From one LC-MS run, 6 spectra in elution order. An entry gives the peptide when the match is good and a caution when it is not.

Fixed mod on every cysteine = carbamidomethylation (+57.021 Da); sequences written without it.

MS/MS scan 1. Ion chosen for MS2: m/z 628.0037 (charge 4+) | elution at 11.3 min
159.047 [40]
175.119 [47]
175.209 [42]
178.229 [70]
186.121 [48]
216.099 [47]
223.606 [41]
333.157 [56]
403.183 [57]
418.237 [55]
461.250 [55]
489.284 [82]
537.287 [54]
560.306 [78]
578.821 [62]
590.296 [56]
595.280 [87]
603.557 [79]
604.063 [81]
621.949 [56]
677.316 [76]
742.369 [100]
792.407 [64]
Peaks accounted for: 175.119 y1+ +R | 461.250 y5+ | 590.296 y6+ +E | 677.316 y7+ +S | 186.121 b2+ +GK
Putative peptide: GKHPDGEEDGNSDQS[Phospho]QASEATGGR (30%) / GKHPDGEEDGNS[Phospho]DQSQASEATGGR (30%) / another sequence or form (40%)

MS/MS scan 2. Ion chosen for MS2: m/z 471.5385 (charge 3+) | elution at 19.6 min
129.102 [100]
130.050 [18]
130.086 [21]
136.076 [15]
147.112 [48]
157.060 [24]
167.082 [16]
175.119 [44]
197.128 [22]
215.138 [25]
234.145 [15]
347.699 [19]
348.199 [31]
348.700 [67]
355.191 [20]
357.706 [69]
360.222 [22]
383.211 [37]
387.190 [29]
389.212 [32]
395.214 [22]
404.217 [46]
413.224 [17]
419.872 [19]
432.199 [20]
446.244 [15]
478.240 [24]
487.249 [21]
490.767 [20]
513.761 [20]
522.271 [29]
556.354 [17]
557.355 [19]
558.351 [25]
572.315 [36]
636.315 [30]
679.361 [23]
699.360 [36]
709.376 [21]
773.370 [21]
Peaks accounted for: 175.119 y1+ +R | 522.271 y4+ +SLM[Oxidation] | 636.315 y5+ +N | 773.370 y6+ +H | 387.190 y6++ | 572.315 y5-CH4SO+ | 709.376 y6-CH4SO+ | 355.191 y6-CH4SO++ | 478.240 y8-H3PO4++ | 513.761 y9-H3PO4++
Putative peptide: GGSSAS[Phospho]LHNSLM[Oxidation]R (65%) / GGSS[Phospho]ASLHNSLM[Oxidation]R (20%) / GGS[Phospho]SASLHNSLM[Oxidation]R (15%)

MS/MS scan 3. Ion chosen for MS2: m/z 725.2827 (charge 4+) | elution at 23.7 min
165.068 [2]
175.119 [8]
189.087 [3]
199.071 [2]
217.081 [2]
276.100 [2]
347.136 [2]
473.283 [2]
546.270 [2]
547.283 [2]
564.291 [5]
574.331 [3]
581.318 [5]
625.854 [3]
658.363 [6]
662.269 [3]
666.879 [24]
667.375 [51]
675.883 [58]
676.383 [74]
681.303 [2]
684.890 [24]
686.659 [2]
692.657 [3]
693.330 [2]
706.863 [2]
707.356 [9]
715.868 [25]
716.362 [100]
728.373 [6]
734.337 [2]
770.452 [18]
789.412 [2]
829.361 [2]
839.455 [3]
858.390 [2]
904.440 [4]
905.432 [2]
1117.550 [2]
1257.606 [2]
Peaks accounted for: 728.373 y6+ | 546.270 y9++ +PHE | 217.081 b2+ +DT | 1257.606 y11-H3PO4+ | 693.330 y12-H3PO4++ | 199.071 b2-H2O+ | 189.087 a2+
Putative peptide: DTDSTGS[Phospho]PDRDGMQPS[Phospho]PHEPPYHSK (35%) / DTDS[Phospho]TGSPDRDGMQPS[Phospho]PHEPPYHSK (15%) / DTDST[Phospho]GSPDRDGMQPS[Phospho]PHEPPYHSK (5%) / another sequence or form (45%)

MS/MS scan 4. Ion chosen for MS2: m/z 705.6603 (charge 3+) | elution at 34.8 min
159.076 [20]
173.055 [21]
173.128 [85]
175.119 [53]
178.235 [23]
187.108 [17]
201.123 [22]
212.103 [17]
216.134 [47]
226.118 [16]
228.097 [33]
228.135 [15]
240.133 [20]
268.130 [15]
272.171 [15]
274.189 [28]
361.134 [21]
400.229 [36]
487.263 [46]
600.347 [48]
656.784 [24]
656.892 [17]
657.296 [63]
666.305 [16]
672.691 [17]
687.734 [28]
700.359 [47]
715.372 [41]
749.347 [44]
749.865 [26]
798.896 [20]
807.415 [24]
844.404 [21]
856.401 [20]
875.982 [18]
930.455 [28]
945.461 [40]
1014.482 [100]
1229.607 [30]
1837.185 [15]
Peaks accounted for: 175.119 y1+ +R | 400.229 y3+ +PQ | 487.263 y4+ +S | 600.347 y5+ +L | 715.372 y6+ +D | 844.404 y7+ +E | 945.461 y8+ +T | 749.347 y13++ | 798.896 y14++ +V | 856.401 y15++ +D | 159.076 b2+ +AS | 1014.482 y9-H3PO4+ | 1229.607 y11-H3PO4+ | 700.359 y13-H3PO4++ | 807.415 y15-H3PO4++ | 228.097 b3-H2O+ | 173.128 internal-IS-CO | 201.123 internal-IS | 216.134 internal-SK | 226.118 internal-PQ | 361.134 internal-SSAD
Putative peptide: ASSSADVGISKS[Phospho]TEDLSPQR (90%) / ASSSADVGIS[Phospho]KSTEDLSPQR (5%)
Modified residues: phosphorylation on S12; Molecular formula: C82H140N25O38P; Precursor mass error: +2.9 ppm

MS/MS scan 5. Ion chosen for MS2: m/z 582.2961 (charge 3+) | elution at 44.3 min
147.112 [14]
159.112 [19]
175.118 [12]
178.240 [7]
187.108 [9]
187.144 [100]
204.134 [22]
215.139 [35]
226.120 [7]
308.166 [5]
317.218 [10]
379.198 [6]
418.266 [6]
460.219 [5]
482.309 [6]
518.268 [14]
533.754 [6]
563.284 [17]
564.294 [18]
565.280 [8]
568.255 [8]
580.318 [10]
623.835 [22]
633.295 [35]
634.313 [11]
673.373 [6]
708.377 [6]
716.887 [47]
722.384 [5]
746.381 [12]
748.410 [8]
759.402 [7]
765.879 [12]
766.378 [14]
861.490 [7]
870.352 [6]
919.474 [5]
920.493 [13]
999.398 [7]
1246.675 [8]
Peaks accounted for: 147.112 y1+ +K | 204.134 y2+ +G | 317.218 y3+ +I | 159.112 y3++ | 418.266 y4+ +T | 765.879 y15++ | 215.139 b2+ +TI | 187.108 y2-NH3+ | 580.318 y12-H3PO4++ | 623.835 y13-H3PO4++ | 673.373 y14-H3PO4++ | 716.887 y15-H3PO4++ | 722.384 b15-H3PO4++ | 187.144 a2+ | 766.378 y15++ iso1
Putative peptide: TISVSGS[Phospho]TAKDTVTIGK (55%) / TISVSGST[Phospho]AKDTVTIGK (20%) / TISVSGSTAKDT[Phospho]VTIGK (10%) / TISVS[Phospho]GSTAKDTVTIGK (5%)
Likely also present: HMALDMGNEIDTQNR [z=3] - 175.118 y1+ | 518.268 y4+ | 568.255 b5+ | 633.295 y5+ | 746.381 y6+ | 999.398 b9+

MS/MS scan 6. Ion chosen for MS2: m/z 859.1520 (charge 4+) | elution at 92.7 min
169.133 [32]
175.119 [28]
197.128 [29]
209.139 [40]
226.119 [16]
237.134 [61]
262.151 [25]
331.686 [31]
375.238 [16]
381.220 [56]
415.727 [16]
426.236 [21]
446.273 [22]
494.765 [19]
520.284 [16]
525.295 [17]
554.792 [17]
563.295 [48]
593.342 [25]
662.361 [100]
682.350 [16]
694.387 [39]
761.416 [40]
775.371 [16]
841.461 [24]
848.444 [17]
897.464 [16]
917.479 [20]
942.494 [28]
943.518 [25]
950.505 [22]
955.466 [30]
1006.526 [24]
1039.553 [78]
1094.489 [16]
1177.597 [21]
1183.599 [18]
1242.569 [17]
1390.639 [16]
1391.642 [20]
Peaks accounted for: 175.119 y1+ +R | 262.151 y2+ +S | 375.238 y3+ +L | 446.273 y4+ +A | 593.342 y5+ +F | 694.387 y6+ +T | 841.461 y7+ +F | 942.494 y8+ +T | 1039.553 y9+ +P | 520.284 y9++ | 1390.639 y12+ +PSS[Phospho] | 237.134 b2+ +HV | 563.295 b6+ | 662.361 b7+ +V | 331.686 b7++ | 381.220 b8++ +V | 1006.526 b11+ +SSA | 554.792 y10-H3PO4++ | 415.727 b9-H2O++ | 917.479 b10-H2O+ | 494.765 b11-H2O++ | 209.139 a2+ | 169.133 internal-VP-CO | 197.128 internal-VP | 426.236 internal-PASAV | 1391.642 y12+ iso1
Putative peptide: HVPASAVVSSAMNSAPVLGTS[Phospho]PSS[Phospho]PTFTFALSR (35%) / HVPASAVVS[Phospho]SAMNSAPVLGTSPSS[Phospho]PTFTFALSR (25%) / HVPASAVVSSAMNS[Phospho]APVLGTSPSS[Phospho]PTFTFALSR (20%) / HVPASAVVSS[Phospho]AMNSAPVLGTSPSS[Phospho]PTFTFALSR (10%)

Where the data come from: The material is from Mus musculus. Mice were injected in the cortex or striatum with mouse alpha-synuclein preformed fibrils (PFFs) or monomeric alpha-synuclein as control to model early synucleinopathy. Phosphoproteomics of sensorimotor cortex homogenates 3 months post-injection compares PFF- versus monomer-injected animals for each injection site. Enzymatic digestion was performed using trypsin. The measurements used Orbitrap Fusion Lumos as the mass spectrometer and HCD for fragmentation.